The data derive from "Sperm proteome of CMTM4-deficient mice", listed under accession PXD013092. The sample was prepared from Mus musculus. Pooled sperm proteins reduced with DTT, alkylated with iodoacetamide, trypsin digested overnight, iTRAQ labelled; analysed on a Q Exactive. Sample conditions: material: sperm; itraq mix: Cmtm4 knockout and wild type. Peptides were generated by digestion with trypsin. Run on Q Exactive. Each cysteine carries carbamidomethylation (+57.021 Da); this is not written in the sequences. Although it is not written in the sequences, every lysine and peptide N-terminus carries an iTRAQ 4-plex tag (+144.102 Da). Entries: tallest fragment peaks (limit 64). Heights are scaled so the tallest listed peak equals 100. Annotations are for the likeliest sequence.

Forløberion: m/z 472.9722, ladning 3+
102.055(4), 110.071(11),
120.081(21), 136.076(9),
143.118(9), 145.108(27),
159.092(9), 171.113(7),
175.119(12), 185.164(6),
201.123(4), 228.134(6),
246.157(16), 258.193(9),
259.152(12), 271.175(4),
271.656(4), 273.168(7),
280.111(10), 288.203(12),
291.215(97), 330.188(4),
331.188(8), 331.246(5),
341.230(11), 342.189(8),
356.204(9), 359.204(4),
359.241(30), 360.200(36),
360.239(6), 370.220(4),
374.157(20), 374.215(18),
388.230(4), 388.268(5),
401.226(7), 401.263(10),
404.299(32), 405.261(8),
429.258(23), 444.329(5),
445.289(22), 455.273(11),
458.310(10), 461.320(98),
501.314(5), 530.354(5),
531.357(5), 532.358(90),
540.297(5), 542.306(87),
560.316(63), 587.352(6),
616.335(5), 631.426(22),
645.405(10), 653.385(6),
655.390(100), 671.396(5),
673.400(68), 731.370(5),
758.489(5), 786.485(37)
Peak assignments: 143.118 (int(VA-CO)), 145.108 (cleaved tag), 171.113 (int(VA)), 201.123 (int(IS)), 228.134 (int(VAG)), 259.152 (b1), 291.215 (y1), 342.189 (b2-H2O), 360.200 (b2), 404.299 (y2), 445.289 (a3), 455.273 (b3-H2O), 461.320 (y3), 532.358 (y4), 542.306 (b4-H2O), 560.316 (b4), 631.426 (y5), 645.405 (a5), 655.390 (b5-H2O), 673.400 (b5), 758.489 (a6), 786.485 (b6)
Top hit: NTISLLVAGLK (prob. 99%)
PTMs: only the fixed ones
Mass error: -0.5 ppm
Share of listed intensity explained: 69%
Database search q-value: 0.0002
Stretches of unproven order: I3-S4